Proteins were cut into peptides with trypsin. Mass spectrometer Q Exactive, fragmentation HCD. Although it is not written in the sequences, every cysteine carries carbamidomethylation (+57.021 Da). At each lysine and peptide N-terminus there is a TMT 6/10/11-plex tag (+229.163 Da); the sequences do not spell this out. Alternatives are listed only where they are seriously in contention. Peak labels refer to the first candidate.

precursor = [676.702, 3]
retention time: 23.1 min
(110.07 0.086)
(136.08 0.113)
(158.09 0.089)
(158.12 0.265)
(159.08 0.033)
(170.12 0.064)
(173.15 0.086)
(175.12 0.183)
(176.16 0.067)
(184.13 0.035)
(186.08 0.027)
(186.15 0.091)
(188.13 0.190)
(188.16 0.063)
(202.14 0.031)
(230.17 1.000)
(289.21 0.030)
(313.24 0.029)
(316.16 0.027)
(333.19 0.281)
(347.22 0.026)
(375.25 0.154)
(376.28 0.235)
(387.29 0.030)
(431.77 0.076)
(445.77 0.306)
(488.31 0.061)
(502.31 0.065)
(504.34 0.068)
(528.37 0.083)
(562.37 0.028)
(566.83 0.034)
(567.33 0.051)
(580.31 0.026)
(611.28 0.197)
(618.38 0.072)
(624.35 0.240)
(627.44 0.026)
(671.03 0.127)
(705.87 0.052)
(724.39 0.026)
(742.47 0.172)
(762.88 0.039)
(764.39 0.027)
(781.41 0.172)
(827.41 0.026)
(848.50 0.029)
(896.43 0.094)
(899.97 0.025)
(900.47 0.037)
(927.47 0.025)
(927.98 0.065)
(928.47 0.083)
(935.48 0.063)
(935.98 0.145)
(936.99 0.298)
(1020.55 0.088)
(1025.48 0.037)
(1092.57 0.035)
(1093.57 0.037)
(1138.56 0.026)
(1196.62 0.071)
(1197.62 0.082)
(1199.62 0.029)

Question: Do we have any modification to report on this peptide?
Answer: Yes. The peptide carries the following: dioxidation on M8.

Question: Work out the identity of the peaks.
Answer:
230.17 intact tag
289.21 a1
376.28 y1
445.77 b4++
502.31 b5++
504.34 y2
566.83 b6++
618.38 y3
624.35 b7++
671.03 p-NH3+++
705.87 b8++
762.88 b9++
764.39 y4-NH3
781.41 y4
896.43 y5
1025.48 y6
1138.56 y7

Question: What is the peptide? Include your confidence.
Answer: SSKELEDM(+31.99)NQK [90%]